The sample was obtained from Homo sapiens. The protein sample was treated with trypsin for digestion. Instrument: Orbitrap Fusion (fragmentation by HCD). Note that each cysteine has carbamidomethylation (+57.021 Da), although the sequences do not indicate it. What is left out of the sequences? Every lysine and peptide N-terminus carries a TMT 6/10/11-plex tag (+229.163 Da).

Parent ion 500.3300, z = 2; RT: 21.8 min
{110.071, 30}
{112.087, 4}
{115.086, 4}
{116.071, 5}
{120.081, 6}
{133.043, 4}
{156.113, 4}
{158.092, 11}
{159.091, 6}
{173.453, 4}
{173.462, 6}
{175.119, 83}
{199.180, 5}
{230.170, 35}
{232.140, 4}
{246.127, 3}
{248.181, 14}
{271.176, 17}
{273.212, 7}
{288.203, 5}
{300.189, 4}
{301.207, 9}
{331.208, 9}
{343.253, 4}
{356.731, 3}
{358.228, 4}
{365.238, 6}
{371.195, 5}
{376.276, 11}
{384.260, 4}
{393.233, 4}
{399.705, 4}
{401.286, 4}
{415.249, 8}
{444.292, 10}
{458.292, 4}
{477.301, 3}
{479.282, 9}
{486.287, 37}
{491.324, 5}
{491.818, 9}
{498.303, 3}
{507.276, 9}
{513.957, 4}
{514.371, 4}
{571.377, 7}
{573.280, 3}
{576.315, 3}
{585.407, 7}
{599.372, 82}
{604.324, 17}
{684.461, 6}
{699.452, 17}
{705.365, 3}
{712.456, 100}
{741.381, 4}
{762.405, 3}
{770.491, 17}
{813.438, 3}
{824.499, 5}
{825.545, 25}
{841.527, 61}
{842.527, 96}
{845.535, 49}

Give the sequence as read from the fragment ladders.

The precursor at m/z 500.3300 with charge 2+ has a neutral mass of 998.645 Da.

In the y series, reading runs from the C-terminus and begins at water plus a proton (19.018):
y1 175.119: +156.101 = R
y2 288.203: +113.084 = L/I
y3 401.286: +113.083 = L/I
y4 514.371: +113.085 = L/I
y5 585.407: +71.036 = A
y6 699.452: +114.045 = N
Delta (MH+ - last y): 300.20 = A with the terminal +229.16

b ladder as read from the N-terminus, with a proton (1.007) as the base:
b1 301.207: +300.200 = A with the terminal +229.16
b2 415.249: +114.042 = N
b3 486.287: +71.038 = A
b4 599.372: +113.085 = L/I
b5 712.456: +113.084 = L/I
b6 825.545: +113.089 = L/I
Gap from the last b ion to MH+ - H2O: 156.10 = R

The assignment is ANALLIR, and calculation gives its mass as 998.644 Da. These steps cannot tell L from I.

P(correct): 0.99
Fragment matches:
| m/z | ion |
|---|---|
| 112.087 | immonium R-NH3 |
| 158.092 | y1-NH3 |
| 175.119 | y1 |
| 230.170 | intact tag |
| 271.176 | y2-NH3 |
| 273.212 | a1 |
| 288.203 | y2 |
| 301.207 | b1 |
| 384.260 | y3-NH3 |
| 401.286 | y3 |
| 415.249 | b2 |
| 458.292 | a3 |
| 486.287 | b3 |
| 491.324 | parent-H2O²⁺ |
| 491.818 | parent-NH3²⁺ |
| 514.371 | y4 |
| 571.377 | a4 |
| 585.407 | y5 |
| 599.372 | b4 |
| 684.461 | a5 |
| 699.452 | y6 |
| 712.456 | b5 |
| 825.545 | b6 |